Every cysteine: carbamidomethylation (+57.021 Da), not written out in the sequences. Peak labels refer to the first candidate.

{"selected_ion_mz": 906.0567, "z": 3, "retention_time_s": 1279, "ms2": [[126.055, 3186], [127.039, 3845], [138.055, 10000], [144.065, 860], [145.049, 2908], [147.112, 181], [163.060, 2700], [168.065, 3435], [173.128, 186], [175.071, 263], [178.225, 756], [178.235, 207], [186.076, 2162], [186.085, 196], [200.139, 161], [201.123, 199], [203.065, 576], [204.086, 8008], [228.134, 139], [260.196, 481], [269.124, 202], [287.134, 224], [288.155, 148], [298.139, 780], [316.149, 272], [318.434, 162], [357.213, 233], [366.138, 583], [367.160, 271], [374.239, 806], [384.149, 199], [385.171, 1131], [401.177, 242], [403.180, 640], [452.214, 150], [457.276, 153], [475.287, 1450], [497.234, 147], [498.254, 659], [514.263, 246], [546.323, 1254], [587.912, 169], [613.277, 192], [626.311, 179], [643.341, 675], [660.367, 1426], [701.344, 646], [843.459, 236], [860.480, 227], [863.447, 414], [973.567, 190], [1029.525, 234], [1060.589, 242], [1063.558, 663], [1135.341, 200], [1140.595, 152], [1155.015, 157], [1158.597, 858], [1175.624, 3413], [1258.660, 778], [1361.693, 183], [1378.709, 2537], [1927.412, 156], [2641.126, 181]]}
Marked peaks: y1+ +K at 147.112; y2+ +I at 260.196; y3+ +N at 374.239; y4+ +T at 475.287; y5+ +A at 546.323; y6+ +N at 660.367; y8+ +SI at 860.480; y9+ +L at 973.567; y10+ +S at 1060.589; b2+ +DS at 203.065; b3+ +L at 316.149; b4+ +S at 403.180; b7+ +INA at 701.344; b10+ +TNI at 1029.525; y3-NH3+ at 357.213; y4-H2O+ at 457.276; y6-NH3+ at 643.341; y8-NH3+ at 843.459; b3-H2O+ at 298.139; b4-H2O+ at 385.171; b5-H2O+ at 498.254; b6-NH3+ at 613.277; a2+ at 175.071; a3+ at 288.155; HexNAc fragment oxonium at 138.055; HexNAc fragment oxonium at 144.065; HexNAc-2H2O oxonium at 168.065; HexNAc-H2O oxonium at 186.076; HexNAc oxonium at 204.086; HexHexNAc oxonium at 366.138; Y0+ at 1175.624; Y1+ at 1378.709; internal SL-CO at 173.128; internal NA at 186.085; internal IN-CO at 200.139; internal SL at 201.123; internal IN at 228.134; internal NAT-H2O at 269.124; internal NAT at 287.134; internal NATN at 401.177
Putative IDs:
1) DSLSIN(+1540.53)ATNIK: 90%
Calculated mass: 2715.1479 Da | Error: +0.1 ppm | Share of listed intensity explained: 71% | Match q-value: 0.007 | From protein: Epidermal growth factor receptor (EGFR, P00533) | Location: 347-357 | Order not shown by the fragments: none

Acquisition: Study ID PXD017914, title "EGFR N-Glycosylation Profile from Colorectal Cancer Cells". Sample source (organism): Homo sapiens. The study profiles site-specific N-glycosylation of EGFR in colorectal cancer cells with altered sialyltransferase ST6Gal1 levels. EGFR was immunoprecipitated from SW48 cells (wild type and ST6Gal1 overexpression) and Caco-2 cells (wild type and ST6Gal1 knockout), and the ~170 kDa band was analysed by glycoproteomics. Experimental condition: material: EGFR immunoprecipitate from colorectal cancer cells (in-gel digest); extract: EGFR immunoprecipitation, ~170 kDa gel band. Proteolysis: trypsin. Instrument and fragmentation method: Orbitrap Fusion, HCD.